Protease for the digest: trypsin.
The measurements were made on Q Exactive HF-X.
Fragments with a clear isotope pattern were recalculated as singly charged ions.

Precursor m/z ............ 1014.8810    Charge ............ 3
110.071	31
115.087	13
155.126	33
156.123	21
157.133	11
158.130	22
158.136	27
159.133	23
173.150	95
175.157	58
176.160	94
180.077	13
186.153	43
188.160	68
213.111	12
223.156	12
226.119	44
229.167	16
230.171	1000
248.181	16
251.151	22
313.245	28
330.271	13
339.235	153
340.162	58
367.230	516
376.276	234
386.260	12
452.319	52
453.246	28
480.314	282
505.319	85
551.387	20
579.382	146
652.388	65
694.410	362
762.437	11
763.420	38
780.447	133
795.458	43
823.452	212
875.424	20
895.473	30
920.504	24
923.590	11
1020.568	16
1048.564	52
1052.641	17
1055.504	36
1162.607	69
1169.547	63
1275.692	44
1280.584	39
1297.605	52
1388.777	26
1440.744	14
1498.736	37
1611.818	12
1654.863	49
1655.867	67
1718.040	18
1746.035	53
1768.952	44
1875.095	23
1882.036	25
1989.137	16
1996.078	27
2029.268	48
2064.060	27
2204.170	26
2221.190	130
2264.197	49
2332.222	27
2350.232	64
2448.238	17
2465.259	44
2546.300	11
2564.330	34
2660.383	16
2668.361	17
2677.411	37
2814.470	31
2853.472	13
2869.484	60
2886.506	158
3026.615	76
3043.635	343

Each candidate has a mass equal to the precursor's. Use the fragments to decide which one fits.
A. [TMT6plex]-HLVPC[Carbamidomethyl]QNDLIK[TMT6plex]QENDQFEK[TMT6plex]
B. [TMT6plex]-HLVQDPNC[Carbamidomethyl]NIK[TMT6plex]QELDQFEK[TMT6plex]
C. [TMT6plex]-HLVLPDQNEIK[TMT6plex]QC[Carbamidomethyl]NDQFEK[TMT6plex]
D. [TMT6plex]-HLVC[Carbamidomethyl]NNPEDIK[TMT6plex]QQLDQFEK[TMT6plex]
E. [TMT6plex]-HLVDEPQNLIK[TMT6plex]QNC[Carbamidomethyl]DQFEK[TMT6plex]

Chosen: E ([TMT6plex]-HLVDEPQNLIK[TMT6plex]QNC[Carbamidomethyl]DQFEK[TMT6plex]).

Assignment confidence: high
Annotation: 110.07: Imm-H, 226.12: internal PQ, 230.17: intact tag, 339.24: a1, 340.16: internal PQN, 367.23: b1, 376.28: y1, 452.32: a2, 453.25: internal PQNL, 480.31: b2, 505.32: y2, 551.39: a3, 579.38: b3, 652.39: y3, 694.41: b4, 762.44: y4-H2O, 763.42: y4-NH3, 780.45: y4, 795.46: a5, 823.45: b5, 895.47: y5, 920.50: b6, 923.59: internal PQNLIK[TMT6plex], 1020.57: a7, 1048.56: b7, 1055.50: y6, 1162.61: b8, 1169.55: y7, 1275.69: b9, 1280.58: y8-NH3, 1297.61: y8, 1388.78: b10, 1654.86: y9, 1655.87: y9 13C, 1718.04: a11, 1746.04: b11, 2332.22: y15-NH3, 2546.30: y17-NH3